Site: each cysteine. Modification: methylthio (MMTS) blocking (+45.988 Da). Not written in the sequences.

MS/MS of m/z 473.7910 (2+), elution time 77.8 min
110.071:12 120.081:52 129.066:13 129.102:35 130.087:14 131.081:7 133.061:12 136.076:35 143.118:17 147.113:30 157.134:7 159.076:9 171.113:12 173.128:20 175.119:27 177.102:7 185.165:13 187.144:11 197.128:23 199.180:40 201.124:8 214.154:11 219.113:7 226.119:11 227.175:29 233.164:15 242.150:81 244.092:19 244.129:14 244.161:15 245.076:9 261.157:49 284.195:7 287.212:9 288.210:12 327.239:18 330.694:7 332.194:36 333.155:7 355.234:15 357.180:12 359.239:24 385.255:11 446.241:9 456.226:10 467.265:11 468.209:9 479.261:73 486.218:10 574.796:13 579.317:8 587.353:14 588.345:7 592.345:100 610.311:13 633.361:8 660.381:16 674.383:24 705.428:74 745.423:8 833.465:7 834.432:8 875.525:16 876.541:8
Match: AGLLIFANK - almost certain
Modifications: none; Formula: C45H75N11O11; Monoisotopic mass: 945.5648 Da; Error: +2.8 ppm; Explained intensity: 59%; Cleavages seen: 7 of 8; From protein: ADP-ribosylation factor-like protein 5A (Arl5a, P51646); Species: Rattus norvegicus; Observed mass: 945.567 Da
Ions assigned: 147.113 (y1), 261.157 (y2), 332.194 (y3), 479.261 (y4), 592.345 (y5), 705.428 (y6), 129.066 (b2), 242.150 (b3), 355.234 (b4), 129.102 (y1-H2O), 130.087 (y1-NH3), 244.129 (y2-NH3), 214.154 (a3), 327.239 (a4), 143.118 (int GL-CO), 171.113 (int GL), 199.180 (int LL-CO), 219.113 (int FA), 227.175 (int LL), 284.195 (int GLL), 333.155 (int FAN), 446.241 (int IFAN), 120.081 (imm F)
Likely also present: QLDEVSASIDALR, charge 3, m/z 472.92; its peaks: 175.119 (y1), 357.180 (b3), 359.239 (y3), 486.218 (b4), 587.353 (y5), 674.383 (y6), 745.423 (y7)

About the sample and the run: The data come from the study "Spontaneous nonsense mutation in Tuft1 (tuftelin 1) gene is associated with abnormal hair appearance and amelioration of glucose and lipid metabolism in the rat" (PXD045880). The sample material stems from Rattus norvegicus. Liver powder solubilised in 1% SDS, reduced with TCEP, alkylated with MMTS, SP4 cleanup, Lys-C/trypsin digestion, C18 desalting; 50 cm C18 nanoLC, 120 min gradient, Orbitrap Exploris 480 DDA with FAIMS (-40/-60 V). Peptides were produced with trypsin as the protease. Data were collected with HCD fragmentation on Orbitrap Exploris 480.